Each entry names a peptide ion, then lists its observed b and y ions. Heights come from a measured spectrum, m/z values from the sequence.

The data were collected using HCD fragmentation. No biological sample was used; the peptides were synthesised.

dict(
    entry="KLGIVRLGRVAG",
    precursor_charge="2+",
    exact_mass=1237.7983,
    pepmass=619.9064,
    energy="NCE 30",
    msms=[(997.627, 167, "y10"), (827.521, 56, "y8"), (728.453, 56, "y7"), (667.461, 111, "b6"), (582.390, 500, "b11 2+"), (572.352, 444, "y6"), (555.859, 333, "y11 2+"), (546.872, 167, "b10 2+"), (511.360, 56, "b5"), (499.317, 278, "y10 2+"), (497.338, 1000, "b9 2+"), (459.267, 167, "y5"), (414.264, 111, "y8 2+"), (412.292, 56, "b4"), (299.208, 111, "b3"), (242.186, 222, "b2")]
)

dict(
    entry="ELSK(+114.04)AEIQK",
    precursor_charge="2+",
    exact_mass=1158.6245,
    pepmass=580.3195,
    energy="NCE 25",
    msms=[(1013.526, 150, "b8"), (917.505, 740, "y7"), (885.468, 60, "b7"), (830.473, 190, "y6"), (772.384, 90, "b6"), (643.341, 100, "b5"), (588.335, 660, "y5"), (572.304, 80, "b4"), (517.298, 290, "y4"), (515.798, 230, "y8 2+"), (459.256, 1000, "y7 2+"), (415.740, 140, "y6 2+"), (388.255, 250, "y3"), (330.166, 50, "b3"), (275.171, 260, "y2"), (243.134, 210, "b2"), (147.113, 380, "y1")]
)

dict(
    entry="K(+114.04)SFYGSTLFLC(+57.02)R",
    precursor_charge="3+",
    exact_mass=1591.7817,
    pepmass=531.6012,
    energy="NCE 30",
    msms=[(998.494, 60, "b8"), (953.487, 10, "y8"), (885.410, 150, "b7"), (809.434, 50, "y6"), (784.362, 60, "b6"), (708.386, 220, "y5"), (697.330, 90, "b5"), (640.309, 60, "b4"), (595.302, 1000, "y4"), (477.246, 50, "b3"), (448.234, 410, "y3"), (354.697, 20, "y5 2+"), (335.150, 150, "y2"), (330.177, 20, "b2"), (298.155, 70, "y4 2+"), (224.620, 10, "y3 2+"), (175.119, 60, "y1")]
)

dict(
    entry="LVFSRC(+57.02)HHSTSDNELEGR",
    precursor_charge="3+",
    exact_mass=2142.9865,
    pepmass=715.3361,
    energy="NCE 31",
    msms=[(1244.550, 80, "y11"), (1124.542, 20, "b9"), (1107.491, 760, "y10"), (1037.510, 80, "b8"), (1020.459, 500, "y9"), (1015.958, 130, "y17 2+"), (985.445, 40, "b17 2+"), (966.424, 1000, "y16 2+"), (956.934, 110, "b16 2+"), (919.412, 340, "y8"), (900.451, 960, "b7"), (892.890, 220, "y15 2+"), (892.413, 60, "b15 2+"), (849.374, 50, "y14 2+"), (835.871, 170, "b14 2+"), (832.380, 160, "y7"), (771.349, 90, "b13 2+"), (763.392, 70, "b6"), (717.353, 410, "y6"), (714.328, 200, "b12 2+"), (691.308, 60, "y12 2+"), (656.814, 20, "b11 2+"), (622.779, 470, "y11 2+"), (613.298, 60, "b10 2+"), (603.310, 40, "y5"), (562.775, 420, "b9 2+"), (519.259, 380, "b8 2+"), (474.267, 180, "y4"), (450.729, 50, "b7 2+"), (361.183, 50, "y3"), (360.228, 20, "b3"), (232.140, 460, "y2"), (213.160, 250, "b2"), (175.119, 80, "y1")]
)

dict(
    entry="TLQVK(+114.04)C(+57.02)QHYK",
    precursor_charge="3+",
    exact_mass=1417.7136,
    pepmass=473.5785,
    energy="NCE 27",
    msms=[(1076.531, 90, "y7"), (977.462, 260, "y6"), (735.324, 340, "y5"), (659.340, 430, "y9 2+"), (602.798, 1000, "y8 2+"), (575.294, 90, "y4"), (538.769, 760, "y7 2+"), (489.235, 370, "y6 2+"), (447.235, 170, "y3"), (343.198, 80, "b3"), (310.176, 320, "y2"), (215.139, 510, "b2"), (147.113, 130, "y1")]
)

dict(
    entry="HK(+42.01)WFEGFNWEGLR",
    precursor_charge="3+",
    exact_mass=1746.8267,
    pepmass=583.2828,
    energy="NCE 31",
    msms=[(1107.522, 20, "y9"), (1088.495, 270, "b8"), (978.479, 220, "y8"), (974.452, 240, "b7"), (921.458, 90, "y7"), (827.383, 650, "b6"), (774.389, 760, "y6"), (770.362, 250, "b5"), (660.346, 880, "y5"), (641.319, 340, "b4"), (637.791, 30, "b9 2+"), (494.251, 270, "b3"), (474.267, 1000, "y4"), (414.195, 70, "b6 2+"), (345.224, 790, "y3"), (308.172, 660, "b2"), (288.203, 20, "y2"), (175.119, 230, "y1")]
)

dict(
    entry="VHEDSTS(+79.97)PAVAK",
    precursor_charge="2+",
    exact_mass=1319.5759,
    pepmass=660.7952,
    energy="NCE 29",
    msms=[(1221.515, 10, "y11"), (1174.478, 70, "b11"), (1103.441, 160, "b10"), (1084.456, 370, "y10"), (1004.372, 140, "b9"), (955.413, 190, "y9"), (840.386, 100, "y8"), (836.282, 30, "b7"), (753.354, 30, "y7"), (669.284, 20, "b6"), (652.307, 150, "y6"), (611.261, 940, "y11 2+"), (568.236, 60, "b5"), (502.690, 30, "b9 2+"), (485.308, 510, "y5"), (481.204, 110, "b4"), (366.177, 310, "b3"), (317.218, 100, "y3"), (237.135, 1000, "b2"), (218.150, 420, "y2"), (147.113, 120, "y1")]
)